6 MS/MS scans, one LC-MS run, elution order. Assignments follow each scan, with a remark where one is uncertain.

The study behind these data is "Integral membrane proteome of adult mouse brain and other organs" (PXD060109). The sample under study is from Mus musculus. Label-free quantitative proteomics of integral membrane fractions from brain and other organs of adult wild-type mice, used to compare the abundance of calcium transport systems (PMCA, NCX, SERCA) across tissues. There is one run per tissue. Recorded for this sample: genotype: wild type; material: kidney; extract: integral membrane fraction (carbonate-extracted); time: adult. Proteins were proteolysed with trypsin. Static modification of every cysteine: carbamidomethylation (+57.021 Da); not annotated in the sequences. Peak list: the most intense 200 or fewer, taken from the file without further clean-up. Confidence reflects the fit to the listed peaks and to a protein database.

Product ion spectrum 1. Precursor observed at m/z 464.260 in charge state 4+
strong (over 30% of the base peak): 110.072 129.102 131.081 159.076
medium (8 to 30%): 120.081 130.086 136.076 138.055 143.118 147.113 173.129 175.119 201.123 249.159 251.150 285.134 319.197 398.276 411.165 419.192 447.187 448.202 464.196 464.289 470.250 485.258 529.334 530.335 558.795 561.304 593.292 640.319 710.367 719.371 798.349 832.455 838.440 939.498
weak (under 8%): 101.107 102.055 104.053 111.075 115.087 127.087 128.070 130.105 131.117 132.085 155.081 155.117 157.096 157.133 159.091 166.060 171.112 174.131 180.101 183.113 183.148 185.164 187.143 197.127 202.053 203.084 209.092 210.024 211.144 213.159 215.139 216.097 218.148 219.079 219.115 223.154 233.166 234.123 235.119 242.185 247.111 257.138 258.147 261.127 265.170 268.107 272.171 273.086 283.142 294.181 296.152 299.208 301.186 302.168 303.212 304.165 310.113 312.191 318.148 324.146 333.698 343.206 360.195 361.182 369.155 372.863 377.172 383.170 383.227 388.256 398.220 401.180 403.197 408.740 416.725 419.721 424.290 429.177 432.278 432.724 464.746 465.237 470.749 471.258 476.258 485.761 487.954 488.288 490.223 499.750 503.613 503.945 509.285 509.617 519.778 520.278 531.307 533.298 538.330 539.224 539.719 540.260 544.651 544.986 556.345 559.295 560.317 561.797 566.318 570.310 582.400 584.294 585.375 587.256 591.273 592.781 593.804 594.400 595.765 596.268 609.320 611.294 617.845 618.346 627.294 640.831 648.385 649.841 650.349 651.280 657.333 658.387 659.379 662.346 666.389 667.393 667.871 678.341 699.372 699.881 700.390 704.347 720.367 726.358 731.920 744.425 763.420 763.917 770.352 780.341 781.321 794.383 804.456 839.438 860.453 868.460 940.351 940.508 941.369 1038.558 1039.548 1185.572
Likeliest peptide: SAGIKVIM(ox)VTGDHPITAK
Estimated probability: 99%
Alternative assignments: none close
Elemental formula: C81H140N22O25S | Calculated mass: 1853.0081 Da | Intensity explained: 44% | Bonds covered: 15 of 17 | Precursor neutral mass: 1853.011 Da
Matched peaks:
147.113: y1
218.148: y2
319.197: y3
432.278: y4
529.334: y5
265.170: y5^2
666.389: y6
333.698: y6^2
838.440: y8
419.721: y8^2
939.498: y9
470.250: y9^2
1038.558: y10
519.778: y10^2
1185.572: y11
593.292: y11^2
649.841: y12^2
699.372: y13^2
763.420: y14^2
509.285: y14^3
159.076: b2
216.097: b3
556.345: b6
408.740: b8^2
129.102: y1-H2O
130.086: y1-NH3
201.123: y2-NH3
301.186: y3-H2O
302.168: y3-NH3
648.385: y6-H2O
584.294: y11-H2O^2
617.845: y12-CH4SO^2
640.831: y12-H2O^2
538.330: b6-H2O
131.081: a2
294.181: int(PIT-H2O)
299.208: int(GIK)
310.113: int(GDH)
312.191: int(PIT)
360.195: int(VIM(ox))
383.227: int(PITA)
398.276: int(GIKV)
488.288: int(KVIM(ox))
101.107: K immonium
104.053: M immonium
110.072: H immonium
111.075: H immonium isotope
130.105: y1-H2O isotope
132.085: a2 isotope
470.749: y9^2 isotope
509.617: y14^3 isotope
520.278: y10^2 isotope
530.335: y5 isotope
618.346: y12-CH4SO^2 isotope
650.349: y12^2 isotope
667.393: y6 isotope
763.917: y14^2 isotope
839.438: y8 isotope
940.508: y9 isotope

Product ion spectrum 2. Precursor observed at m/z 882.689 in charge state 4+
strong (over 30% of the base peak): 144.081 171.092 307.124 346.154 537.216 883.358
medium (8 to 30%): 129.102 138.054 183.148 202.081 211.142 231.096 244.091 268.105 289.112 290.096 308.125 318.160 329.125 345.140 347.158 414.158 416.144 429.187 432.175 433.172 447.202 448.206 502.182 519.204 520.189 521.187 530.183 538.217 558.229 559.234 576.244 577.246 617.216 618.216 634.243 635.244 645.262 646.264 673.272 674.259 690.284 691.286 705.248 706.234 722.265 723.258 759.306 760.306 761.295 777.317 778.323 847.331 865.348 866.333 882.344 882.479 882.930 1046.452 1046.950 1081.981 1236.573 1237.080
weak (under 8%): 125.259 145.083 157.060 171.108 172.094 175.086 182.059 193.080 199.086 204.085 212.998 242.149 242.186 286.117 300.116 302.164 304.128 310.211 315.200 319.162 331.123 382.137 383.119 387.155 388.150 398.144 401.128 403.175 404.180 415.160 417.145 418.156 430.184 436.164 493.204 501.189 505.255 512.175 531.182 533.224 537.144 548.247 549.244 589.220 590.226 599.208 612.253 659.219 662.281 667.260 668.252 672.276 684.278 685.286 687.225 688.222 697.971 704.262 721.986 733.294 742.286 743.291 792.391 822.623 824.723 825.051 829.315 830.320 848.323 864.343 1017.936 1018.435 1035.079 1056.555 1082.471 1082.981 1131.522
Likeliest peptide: KIPIVSSMAEPLVAGPDEKGETSAESEHDAHPAK
Estimated probability: 60%
Alternative assignments: anything else [40%]
Precursor neutral mass: 3526.727 Da
Matched peaks:
315.200: y3
1017.936: y19^2
1046.452: y20^2
697.971: y20^3
1081.981: y21^2
1131.522: y22^2
1236.573: y24^2
824.723: y24^3
242.186: b2
1056.555: b10
129.102: y1-H2O
825.051: y24^3 isotope
1018.435: y19^2 isotope
1046.950: y20^2 isotope
1237.080: y24^2 isotope

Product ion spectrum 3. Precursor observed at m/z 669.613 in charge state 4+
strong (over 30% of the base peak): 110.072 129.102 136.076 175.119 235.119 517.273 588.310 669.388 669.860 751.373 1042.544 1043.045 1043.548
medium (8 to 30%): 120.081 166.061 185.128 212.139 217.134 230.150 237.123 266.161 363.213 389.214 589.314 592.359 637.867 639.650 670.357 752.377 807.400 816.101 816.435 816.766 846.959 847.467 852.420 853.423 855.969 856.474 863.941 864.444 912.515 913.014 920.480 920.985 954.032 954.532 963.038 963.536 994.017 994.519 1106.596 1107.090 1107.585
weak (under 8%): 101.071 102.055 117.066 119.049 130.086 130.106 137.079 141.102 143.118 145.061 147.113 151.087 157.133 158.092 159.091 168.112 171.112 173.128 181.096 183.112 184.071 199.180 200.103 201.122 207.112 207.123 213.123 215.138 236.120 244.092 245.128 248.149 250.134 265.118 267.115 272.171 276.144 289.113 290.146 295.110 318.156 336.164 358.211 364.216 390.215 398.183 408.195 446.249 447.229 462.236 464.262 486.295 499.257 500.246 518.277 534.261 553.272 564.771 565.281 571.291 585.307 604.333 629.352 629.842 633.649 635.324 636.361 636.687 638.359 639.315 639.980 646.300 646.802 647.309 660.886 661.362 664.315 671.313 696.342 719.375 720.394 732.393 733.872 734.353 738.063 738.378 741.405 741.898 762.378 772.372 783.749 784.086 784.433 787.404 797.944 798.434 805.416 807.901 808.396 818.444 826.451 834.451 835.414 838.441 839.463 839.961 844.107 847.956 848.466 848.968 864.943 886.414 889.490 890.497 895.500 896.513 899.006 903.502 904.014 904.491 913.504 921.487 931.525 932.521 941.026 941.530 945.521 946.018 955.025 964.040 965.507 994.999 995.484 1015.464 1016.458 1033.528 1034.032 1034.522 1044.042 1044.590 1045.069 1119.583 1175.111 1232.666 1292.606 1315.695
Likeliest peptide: KTPHKPFLLFRDETLTYAQVDR
Estimated probability: 99%
Alternative assignments: none close
Elemental formula: C123H191N33O34 | Calculated mass: 2674.4231 Da | Intensity explained: 63% | Bonds covered: 16 of 21 | Precursor neutral mass: 2674.423 Da
Matched peaks:
175.119: y1
290.146: y2
389.214: y3
517.273: y4
588.310: y5
751.373: y6
852.420: y7
965.507: y8
807.400: y13^2
863.941: y14^2
920.480: y15^2
994.017: y16^2
1042.544: y17^2
1106.596: y18^2
738.063: y18^3
1175.111: y19^2
783.749: y19^3
816.101: y20^3
230.150: b2
464.262: b4
592.359: b5
855.969: b14^2
912.515: b15^2
963.038: b16^2
720.394: b18^3
834.451: b21^3
158.092: y1-NH3
499.257: y4-H2O
500.246: y4-NH3
250.134: y4-H2O^2
734.353: y6-NH3
1292.606: y11-H2O
1034.032: y17-NH3^2
212.139: b2-H2O
213.123: b2-NH3
446.249: b4-H2O
846.959: b14-H2O^2
903.502: b15-H2O^2
954.032: b16-H2O^2
200.103: int(AQ)
207.123: int(PH-CO)
215.138: int(TL)
217.134: int(PF-CO)
235.119: int(PH)
237.123: int(TY-CO)
245.128: int(PF)
265.118: int(TY)
266.161: int(HK)
318.156: int(TPH-H2O)
336.164: int(TPH)
358.211: int(PFL)
363.213: int(PHK)
462.236: int(YAQV)
101.071: Q immonium
102.055: E immonium
110.072: H immonium
120.081: F immonium
136.076: Y immonium
137.079: Y immonium isotope
236.120: int(PH) isotope
364.216: int(PHK) isotope
390.215: y3 isotope
518.277: y4 isotope
589.314: y5 isotope
752.377: y6 isotope
784.086: y19^3 isotope
807.901: y13^2 isotope
808.396: y13^2 2nd isotope
816.435: y20^3 isotope
816.766: y20^3 2nd isotope
847.467: b14-H2O^2 isotope
853.423: y7 isotope
856.474: b14^2 isotope
864.444: y14^2 isotope
864.943: y14^2 2nd isotope
913.014: b15^2 isotope
920.985: y15^2 isotope
921.487: y15^2 2nd isotope
954.532: b16-H2O^2 isotope
955.025: b16-H2O^2 2nd isotope
963.536: b16^2 isotope
964.040: b16^2 2nd isotope
994.519: y16^2 isotope
1043.045: y17^2 isotope
1043.548: y17^2 2nd isotope
1044.042: y17^2 3rd isotope
1107.090: y18^2 isotope
1107.585: y18^2 2nd isotope

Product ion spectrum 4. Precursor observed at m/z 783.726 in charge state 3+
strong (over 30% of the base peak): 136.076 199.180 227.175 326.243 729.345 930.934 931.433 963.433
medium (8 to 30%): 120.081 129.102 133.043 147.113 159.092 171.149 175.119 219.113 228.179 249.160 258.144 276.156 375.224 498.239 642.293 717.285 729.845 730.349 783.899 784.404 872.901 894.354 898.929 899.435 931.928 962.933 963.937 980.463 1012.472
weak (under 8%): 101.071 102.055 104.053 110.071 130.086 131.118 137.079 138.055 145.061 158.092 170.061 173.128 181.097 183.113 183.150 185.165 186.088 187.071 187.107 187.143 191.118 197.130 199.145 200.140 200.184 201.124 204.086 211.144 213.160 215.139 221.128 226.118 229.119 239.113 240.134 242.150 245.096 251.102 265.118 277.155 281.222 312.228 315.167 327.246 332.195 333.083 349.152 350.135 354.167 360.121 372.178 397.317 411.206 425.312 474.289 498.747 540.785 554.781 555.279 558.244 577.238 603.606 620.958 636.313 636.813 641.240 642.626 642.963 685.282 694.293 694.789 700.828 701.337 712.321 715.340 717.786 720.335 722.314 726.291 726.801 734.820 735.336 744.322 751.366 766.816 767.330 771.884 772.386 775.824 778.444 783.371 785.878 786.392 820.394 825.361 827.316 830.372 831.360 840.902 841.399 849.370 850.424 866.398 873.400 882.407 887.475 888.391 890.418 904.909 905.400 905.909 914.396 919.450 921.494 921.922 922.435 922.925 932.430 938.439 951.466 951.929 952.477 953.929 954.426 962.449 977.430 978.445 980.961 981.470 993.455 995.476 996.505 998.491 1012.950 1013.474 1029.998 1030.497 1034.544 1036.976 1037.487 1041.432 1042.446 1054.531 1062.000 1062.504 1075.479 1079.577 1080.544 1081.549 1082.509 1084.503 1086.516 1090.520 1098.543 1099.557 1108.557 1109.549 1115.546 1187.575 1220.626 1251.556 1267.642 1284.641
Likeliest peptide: LLVVPM(ox)DGSHWFTM(ox)QTVVEK
Estimated probability: 99%
Alternative assignments: none close
Elemental formula: C106H165N25O31S2 | Calculated mass: 2348.1545 Da | Intensity explained: 46% | Bonds covered: 13 of 19 | Precursor neutral mass: 2348.156 Da
Matched peaks:
147.113: y1
276.156: y2
375.224: y3
474.289: y4
850.424: y7
951.466: y8
1098.543: y9
1284.641: y10
840.902: y14^2
914.396: y15^2
962.933: y16^2
1012.472: y17^2
1062.000: y18^2
227.175: b2
326.243: b3
425.312: b4
938.439: b16^2
129.102: y1-H2O
130.086: y1-NH3
258.144: y2-H2O
1080.544: y9-H2O
1220.626: y10-CH4SO
882.407: y15-CH4SO^2
905.400: y15-H2O^2
930.934: y16-CH4SO^2
953.929: y16-H2O^2
980.463: y17-CH4SO^2
1029.998: y18-CH4SO^2
199.180: a2
397.317: a4
312.228: int(LVV)
360.121: int(PM(ox)D)
558.244: int(SHWF)
101.071: Q immonium
102.055: E immonium
104.053: M immonium
110.071: H immonium
120.081: F immonium
159.092: W immonium
200.184: a2 isotope
228.179: b2 isotope
327.246: b3 isotope
841.399: y14^2 isotope
905.909: y15-H2O^2 isotope
931.433: y16-CH4SO^2 isotope
931.928: y16-CH4SO^2 2nd isotope
932.430: y16-CH4SO^2 3rd isotope
952.477: y8 isotope
954.426: y16-H2O^2 isotope
963.433: y16^2 isotope
963.937: y16^2 2nd isotope
980.961: y17-CH4SO^2 isotope
981.470: y17-CH4SO^2 2nd isotope
1030.497: y18-CH4SO^2 isotope
1062.504: y18^2 isotope
1081.549: y9-H2O isotope

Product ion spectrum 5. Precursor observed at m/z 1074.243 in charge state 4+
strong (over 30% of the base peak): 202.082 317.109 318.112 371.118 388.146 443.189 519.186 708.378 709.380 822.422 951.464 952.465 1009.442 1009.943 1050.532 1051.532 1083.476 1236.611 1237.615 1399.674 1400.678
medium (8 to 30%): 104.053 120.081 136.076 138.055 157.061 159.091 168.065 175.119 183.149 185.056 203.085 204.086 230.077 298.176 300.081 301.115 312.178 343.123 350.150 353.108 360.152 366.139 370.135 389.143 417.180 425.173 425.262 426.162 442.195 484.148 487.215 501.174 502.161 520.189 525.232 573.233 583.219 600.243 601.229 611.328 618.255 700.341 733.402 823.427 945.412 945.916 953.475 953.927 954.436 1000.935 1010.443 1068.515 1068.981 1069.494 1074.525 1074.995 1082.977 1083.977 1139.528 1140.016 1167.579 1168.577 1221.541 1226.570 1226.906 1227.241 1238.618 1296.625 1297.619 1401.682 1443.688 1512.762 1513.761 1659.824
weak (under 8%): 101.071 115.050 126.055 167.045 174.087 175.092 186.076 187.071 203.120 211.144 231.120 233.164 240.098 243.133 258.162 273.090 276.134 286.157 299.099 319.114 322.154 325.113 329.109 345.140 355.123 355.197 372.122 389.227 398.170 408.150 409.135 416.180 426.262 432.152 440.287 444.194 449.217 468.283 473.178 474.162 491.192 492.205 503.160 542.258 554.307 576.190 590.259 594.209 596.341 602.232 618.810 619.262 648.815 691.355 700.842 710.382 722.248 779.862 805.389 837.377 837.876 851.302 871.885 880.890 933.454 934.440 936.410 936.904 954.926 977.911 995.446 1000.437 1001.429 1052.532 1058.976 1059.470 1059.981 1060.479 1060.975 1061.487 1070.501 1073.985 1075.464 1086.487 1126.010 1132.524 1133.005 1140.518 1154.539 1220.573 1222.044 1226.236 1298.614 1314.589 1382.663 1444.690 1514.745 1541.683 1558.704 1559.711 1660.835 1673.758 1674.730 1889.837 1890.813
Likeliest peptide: SNDAMVPISGIQHGYDVEFDDSEQFIYWVENPGEIHR
Estimated probability: 99%
Alternative assignments: none close
Elemental formula: C191H273N49O63S | Calculated mass: 4292.9386 Da | Intensity explained: 64% | Bonds covered: 19 of 36 | Precursor neutral mass: 4292.943 Da
Matched peaks:
175.119: y1
312.178: y2
425.262: y3
554.307: y4
611.328: y5
708.378: y6
822.422: y7
951.464: y8
1050.532: y9
1236.611: y10
618.810: y10^2
1399.674: y11
700.341: y11^2
1512.762: y12
1659.824: y13
837.377: y20^3
1226.236: y31^3
202.082: b2
317.109: b3
388.146: b4
519.186: b5
618.255: b6
691.355: y6-NH3
805.389: y7-NH3
933.454: y8-H2O
934.440: y8-NH3
185.056: b2-NH3
299.099: b3-H2O
300.081: b3-NH3
370.135: b4-H2O
371.118: b4-NH3
501.174: b5-H2O
502.161: b5-NH3
600.243: b6-H2O
601.229: b6-NH3
174.087: a2
360.152: a4
491.192: a5
590.259: a6
175.092: int(AM-CO)
183.149: int(PI-CO)
187.071: int(DA)
203.085: int(AM)
211.144: int(PI)
230.077: int(ND)
243.133: int(EI)
258.162: int(WV-CO)
276.134: int(QF)
286.157: int(WV)
298.176: int(PIS)
301.115: int(NDA)
318.112: int(DAM)
322.154: int(YW-CO)
345.140: int(SEQ)
350.150: int(YW)
355.197: int(PISG)
398.170: int(ENPG)
417.180: int(DAMV)
432.152: int(NDAM)
449.217: int(YWV)
468.283: int(PISGI)
473.178: int(HGYD)
492.205: int(SEQF)
596.341: int(PISGIQ)
101.071: Q immonium
104.053: M immonium
120.081: F immonium
136.076: Y immonium
159.091: W immonium
319.114: int(DAM) isotope
372.122: b4-NH3 isotope
426.262: y3 isotope
503.160: b5-NH3 isotope
520.189: b5 isotope
602.232: b6-NH3 isotope
619.262: b6 isotope
700.842: y11^2 isotope
709.380: y6 isotope
710.382: y6 2nd isotope
823.427: y7 isotope
952.465: y8 isotope
953.475: y8 2nd isotope
1051.532: y9 isotope
1052.532: y9 2nd isotope
1226.570: y31^3 isotope
1226.906: y31^3 2nd isotope
1227.241: y31^3 3rd isotope
1237.615: y10 isotope
1238.618: y10 2nd isotope
1400.678: y11 isotope
1401.682: y11 2nd isotope
1513.761: y12 isotope
1660.835: y13 isotope

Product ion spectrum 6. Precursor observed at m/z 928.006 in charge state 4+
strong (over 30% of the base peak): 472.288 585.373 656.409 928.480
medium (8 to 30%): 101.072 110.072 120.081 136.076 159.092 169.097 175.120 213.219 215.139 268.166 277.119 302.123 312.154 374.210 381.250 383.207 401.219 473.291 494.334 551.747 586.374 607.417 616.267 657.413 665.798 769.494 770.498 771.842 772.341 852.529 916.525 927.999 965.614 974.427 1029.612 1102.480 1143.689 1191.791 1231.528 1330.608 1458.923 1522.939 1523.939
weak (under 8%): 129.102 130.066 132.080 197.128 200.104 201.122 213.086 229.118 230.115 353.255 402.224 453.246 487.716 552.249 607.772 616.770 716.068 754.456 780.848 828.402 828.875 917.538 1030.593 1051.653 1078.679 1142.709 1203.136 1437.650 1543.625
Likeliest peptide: LTHTSTM(ox)DAQEVETIWTILPAVILIM(ox)IALPSLR
Estimated probability: 99%
Alternative assignments: none close
Elemental formula: C167H278N40O50S2 | Calculated mass: 3707.9882 Da | Intensity explained: 74% | Bonds covered: 15 of 32 | Precursor neutral mass: 3707.995 Da
Matched peaks:
175.120: y1
472.288: y4
585.373: y5
656.409: y6
769.494: y7
916.525: y8
1029.612: y9
1522.939: y14
215.139: b2
453.246: b4
974.427: b9
487.716: b9^2
1102.480: b10
551.747: b10^2
1231.528: b11
616.267: b11^2
665.798: b12^2
780.848: b14^2
852.529: y8-CH4SO
965.614: y9-CH4SO
1191.791: y11-CH4SO
197.128: b2-H2O
771.842: b14-H2O^2
828.875: b15-NH3^2
927.999: parent^4
169.097: int(PA)
200.104: int(AQ)
201.122: int(SL)
229.118: int(EV)
268.166: int(PAV)
374.210: int(LIM(ox))
381.250: int(LPAV)
383.207: int(TIW-H2O)
401.219: int(TIW)
494.334: int(PAVIL)
607.417: int(PAVILI)
101.072: Q immonium
110.072: H immonium
159.092: W immonium
402.224: int(TIW) isotope
473.291: y4 isotope
552.249: b10^2 isotope
586.374: y5 isotope
616.770: b11^2 isotope
657.413: y6 isotope
770.498: y7 isotope
772.341: b14-H2O^2 isotope
1523.939: y14 isotope